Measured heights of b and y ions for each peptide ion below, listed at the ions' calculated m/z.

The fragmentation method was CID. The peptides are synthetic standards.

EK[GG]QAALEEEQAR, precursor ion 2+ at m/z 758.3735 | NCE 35
(246.156, 6.00) = y2
(372.188, 15.00) = b2
(374.215, 21.00) = y3
(500.246, 16.00) = b3
(503.257, 31.01) = y4
(507.249, 2.00) = b8++
(571.283, 5.00) = b4
(572.783, 2.00) = y10++
(632.300, 68.02) = y5
(642.321, 10.00) = b5
(693.852, 11.00) = y11++
(761.342, 9.00) = y6
(874.427, 100.00) = y7
(884.447, 10.00) = b7
(945.464, 70.02) = y8
(1013.490, 5.00) = b8
(1016.501, 60.01) = y9
(1142.532, 6.00) = b9
(1144.559, 64.99) = y10
(1270.591, 4.00) = b10
(1341.628, 6.00) = b11

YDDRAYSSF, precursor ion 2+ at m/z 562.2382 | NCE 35
(166.086, 17.44) = y1
(253.118, 37.21) = y2
(279.098, 9.30) = b2
(340.150, 22.09) = y3
(392.667, 2.33) = b6++
(394.124, 4.65) = b3
(436.183, 2.33) = b7++
(479.699, 18.60) = b8++
(480.707, 5.81) = y8++
(503.214, 8.14) = y4
(550.226, 9.30) = b4
(574.251, 2.33) = y5
(621.263, 19.76) = b5
(730.352, 4.65) = y6
(784.326, 100.00) = b6
(845.379, 17.44) = y7
(871.358, 59.33) = b7
(958.390, 74.41) = b8
(960.406, 5.81) = y8

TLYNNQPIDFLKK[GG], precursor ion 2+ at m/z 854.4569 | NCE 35
(261.156, 9.00) = y1
(378.202, 2.00) = b3
(389.251, 18.99) = y2
(439.261, 2.00) = y6++
(492.245, 3.00) = b4
(502.335, 13.00) = y3
(551.816, 1.00) = y8++
(606.288, 7.00) = b5
(608.838, 5.00) = y9++
(649.403, 34.01) = y4
(665.859, 8.00) = y10++
(724.383, 3.00) = b12++
(734.347, 22.00) = b6
(747.391, 64.01) = y11++
(764.430, 32.01) = y5
(803.933, 5.00) = y12++
(831.400, 7.00) = b7
(877.514, 6.00) = y6
(944.484, 5.00) = b8
(974.567, 100.00) = y7
(1059.510, 14.00) = b9
(1102.625, 6.00) = y8
(1206.579, 5.00) = b10
(1216.668, 11.00) = y9
(1319.663, 8.00) = b11
(1330.711, 8.00) = y10
(1447.758, 8.00) = b12
(1493.775, 2.00) = y11

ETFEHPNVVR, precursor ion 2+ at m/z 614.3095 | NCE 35
(175.119, 5.00) = y1
(231.098, 2.00) = b2
(274.187, 30.00) = y2
(322.637, 1.00) = b5++
(361.209, 10.00) = y6++
(371.164, 14.00) = b6++
(373.256, 18.99) = y3
(378.166, 3.00) = b3
(425.730, 6.00) = y7++
(428.185, 1.00) = b7++
(477.719, 3.00) = b8++
(487.299, 4.00) = y4
(499.264, 12.00) = y8++
(507.209, 3.00) = b4
(527.254, 4.00) = b9++
(549.788, 18.01) = y9++
(584.352, 100.00) = y5
(644.267, 16.00) = b5
(721.410, 27.00) = y6
(741.320, 3.00) = b6
(850.453, 7.00) = y7
(855.363, 10.00) = b7
(954.432, 35.01) = b8
(997.521, 2.00) = y8
(1053.500, 7.00) = b9

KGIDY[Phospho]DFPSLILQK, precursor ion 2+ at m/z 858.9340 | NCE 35
(275.171, 5.00) = y2
(299.208, 4.00) = b3
(388.255, 37.99) = y3
(414.235, 23.00) = b4
(501.340, 22.00) = y4
(508.710, 2.00) = b8++
(608.768, 9.00) = b10++
(614.424, 9.00) = y5
(652.320, 4.00) = y10++
(657.264, 7.00) = b5
(665.310, 11.00) = b11++
(701.456, 13.00) = y6
(709.834, 1.00) = y11++
(721.852, 3.00) = b12++
(766.376, 8.00) = y12++
(772.291, 89.01) = b6
(785.881, 4.00) = b13++
(794.887, 6.00) = y13++
(798.508, 96.00) = y7
(919.360, 68.02) = b7
(945.577, 100.00) = y8
(1016.412, 7.00) = b8
(1060.604, 16.00) = y9
(1103.444, 13.00) = b9
(1216.529, 52.98) = b10
(1303.633, 43.99) = y10
(1329.613, 100.00) = b11
(1418.660, 22.00) = y11
(1442.697, 64.01) = b12
(1531.744, 5.00) = y12
(1570.755, 20.00) = b13
(1588.766, 20.00) = y13